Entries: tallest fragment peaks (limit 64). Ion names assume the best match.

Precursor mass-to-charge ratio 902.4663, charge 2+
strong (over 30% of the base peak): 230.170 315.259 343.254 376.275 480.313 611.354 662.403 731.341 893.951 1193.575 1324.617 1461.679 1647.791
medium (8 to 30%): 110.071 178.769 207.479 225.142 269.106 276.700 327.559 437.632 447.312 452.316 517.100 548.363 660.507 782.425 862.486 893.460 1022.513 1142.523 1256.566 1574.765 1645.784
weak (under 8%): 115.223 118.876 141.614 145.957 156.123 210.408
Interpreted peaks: y1 376.275; y2 447.312; y3 548.363; y4 662.403; y6 862.486; y7 1022.513; y9 1193.575; y10 1324.617; y11 1461.679; y11²⁺ 731.341; b1 343.254; b2 480.313; b3 611.354; b5 782.425; b8 1142.523; b9 1256.566; a1 315.259; a2 452.316; precursor-H2O²⁺ 893.460; precursor-NH3²⁺ 893.951; HM internal 269.106; imm H 110.071; intact tag 230.170
Proposed peptide: (+229.16)-IHMGNC(+57.02)AENTAK(+229.16)
P(correct): 0.99
PTMs: a TMT 6/10/11-plex tag on the N-terminus, carbamidomethylation on C6 and a TMT 6/10/11-plex tag on K12
Formula: C69[13C]8H128N20[15N]2O23S2
Monoisotopic mass: 1802.9173 Da
Error: +0.4 ppm
Share of listed intensity explained: 81%
Source protein: Acetyl-CoA acetyltransferase, mitochondrial (ACAT1, A0ABI7XE45)
Precursor neutral mass: 1802.918 Da
Stretches of unproven order: G4-N5, A7-E8

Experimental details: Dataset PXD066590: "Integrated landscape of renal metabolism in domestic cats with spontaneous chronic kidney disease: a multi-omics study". organism=Felis catus. Experimental condition: material: kidney medulla. Protease used: trypsin. Data acquired on Orbitrap Fusion Lumos.